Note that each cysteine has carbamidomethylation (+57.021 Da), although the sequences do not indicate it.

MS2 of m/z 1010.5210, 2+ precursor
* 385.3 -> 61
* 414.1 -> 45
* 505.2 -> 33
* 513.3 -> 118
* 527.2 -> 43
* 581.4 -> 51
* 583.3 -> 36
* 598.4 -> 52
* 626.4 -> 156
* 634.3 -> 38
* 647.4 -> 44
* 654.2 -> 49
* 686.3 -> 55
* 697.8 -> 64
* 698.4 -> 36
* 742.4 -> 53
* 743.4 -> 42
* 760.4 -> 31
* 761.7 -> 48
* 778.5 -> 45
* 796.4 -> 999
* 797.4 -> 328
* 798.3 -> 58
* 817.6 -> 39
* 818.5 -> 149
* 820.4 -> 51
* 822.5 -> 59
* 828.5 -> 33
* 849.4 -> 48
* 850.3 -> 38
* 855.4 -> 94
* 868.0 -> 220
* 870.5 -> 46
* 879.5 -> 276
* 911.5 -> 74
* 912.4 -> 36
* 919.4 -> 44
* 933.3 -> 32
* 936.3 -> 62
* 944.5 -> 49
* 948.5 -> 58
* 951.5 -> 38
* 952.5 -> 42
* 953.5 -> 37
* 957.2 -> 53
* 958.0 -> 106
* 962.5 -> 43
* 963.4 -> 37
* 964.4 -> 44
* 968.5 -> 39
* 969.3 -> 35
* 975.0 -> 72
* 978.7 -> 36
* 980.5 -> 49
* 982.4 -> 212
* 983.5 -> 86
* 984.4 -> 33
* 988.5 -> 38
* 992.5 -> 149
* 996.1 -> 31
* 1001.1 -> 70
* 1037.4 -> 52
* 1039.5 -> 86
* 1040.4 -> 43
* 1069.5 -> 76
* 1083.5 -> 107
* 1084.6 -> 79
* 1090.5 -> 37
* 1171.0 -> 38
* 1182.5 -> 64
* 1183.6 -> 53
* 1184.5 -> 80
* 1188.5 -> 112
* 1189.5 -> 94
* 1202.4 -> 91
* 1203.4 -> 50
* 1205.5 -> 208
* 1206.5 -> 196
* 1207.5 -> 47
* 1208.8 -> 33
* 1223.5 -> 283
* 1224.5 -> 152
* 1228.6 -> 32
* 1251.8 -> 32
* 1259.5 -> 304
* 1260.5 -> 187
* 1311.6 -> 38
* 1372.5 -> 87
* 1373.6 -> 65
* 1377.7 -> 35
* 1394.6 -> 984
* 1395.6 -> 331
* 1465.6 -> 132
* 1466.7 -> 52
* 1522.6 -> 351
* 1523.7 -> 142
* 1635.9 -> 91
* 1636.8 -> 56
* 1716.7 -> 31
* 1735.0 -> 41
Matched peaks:
385.3: b3
527.2: a5
583.3: y5
598.4: a6
626.4: b6
654.2: y6
818.5: b8-18 or y16^2+
855.4: y8
868.0: y17^2+
951.5: b9
968.5: y9
1069.5: y10
1184.5: y11
1377.7: y13-17
1394.6: y13
1395.6: y13 iso1
1465.6: y14
1466.7: y14 iso1
1522.6: y15
1523.7: y15 iso1
1635.9: y16
1636.8: y16 iso1
1735.0: y17
Sequence: WVVIGAPLDTLSNAEGYSK (near certain, 99%)
Mass error: -1.9 ppm | Matched intensity: 33% | Cleavages seen: 11 of 18 | Measured neutral mass: 2019.027 Da | Order not shown by the fragments: W1-V2, P7-L8, S12-N13, E15-K19

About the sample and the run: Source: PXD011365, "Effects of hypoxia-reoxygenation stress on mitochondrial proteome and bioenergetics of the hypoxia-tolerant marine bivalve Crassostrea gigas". The origin of the sample is Magallana gigas. Conditions of this sample: material: gill mitochondria; extract: phosphoprotein-enriched mitochondrial proteins. The proteins were cleaved with trypsin. Fragmentation was done with CID. Expect fragment mass errors of up to 0.5 m/z.